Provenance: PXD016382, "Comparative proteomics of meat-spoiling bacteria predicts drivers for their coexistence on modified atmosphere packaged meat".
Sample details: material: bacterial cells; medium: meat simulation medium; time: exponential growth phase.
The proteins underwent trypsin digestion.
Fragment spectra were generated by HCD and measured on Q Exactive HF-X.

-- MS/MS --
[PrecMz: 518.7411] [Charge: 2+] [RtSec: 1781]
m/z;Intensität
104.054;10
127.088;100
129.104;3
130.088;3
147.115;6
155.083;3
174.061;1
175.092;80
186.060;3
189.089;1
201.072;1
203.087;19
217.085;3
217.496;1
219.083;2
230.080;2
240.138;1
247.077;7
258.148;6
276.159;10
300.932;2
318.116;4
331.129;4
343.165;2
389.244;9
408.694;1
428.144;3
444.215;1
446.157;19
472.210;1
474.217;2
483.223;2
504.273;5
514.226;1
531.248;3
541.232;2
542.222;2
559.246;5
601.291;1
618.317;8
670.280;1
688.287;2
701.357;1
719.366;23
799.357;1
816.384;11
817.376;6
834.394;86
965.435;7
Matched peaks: 834.394 is y7, 175.092 is a2, 719.366 is y6, 203.087 is b2, 446.157 is internal-DTND, 816.384 is y7-H2O, 104.054 is imm. M, 276.159 is y2, 389.244 is y3, 618.317 is y5, 247.077 is internal-MD, 965.435 is y8, 258.148 is y2-H2O, 147.115 is y1, 504.273 is y4, 331.129 is internal-DTN, 318.116 is b3, 129.104 is y1-H2O, 130.088 is y1-NH3, 217.085 is internal-DT, 219.083 is internal-MD-CO, 474.217 is y8-H2O 2+, 483.223 is y8 2+, 230.080 is internal-ND, 343.165 is internal-NDI, 444.215 is internal-TNDI, 701.357 is y6-H2O, 189.089 is internal-DT-CO, 472.210 is internal-NDIE, 408.694 is y7-H2O 2+, 601.291 is y5-NH3
Hits: {"AMDTNDIEK": 0.99}
Mass error: +12.9 ppm | Bonds covered: 8 of 8 | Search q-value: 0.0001 | Observed mass: 1035.468 Da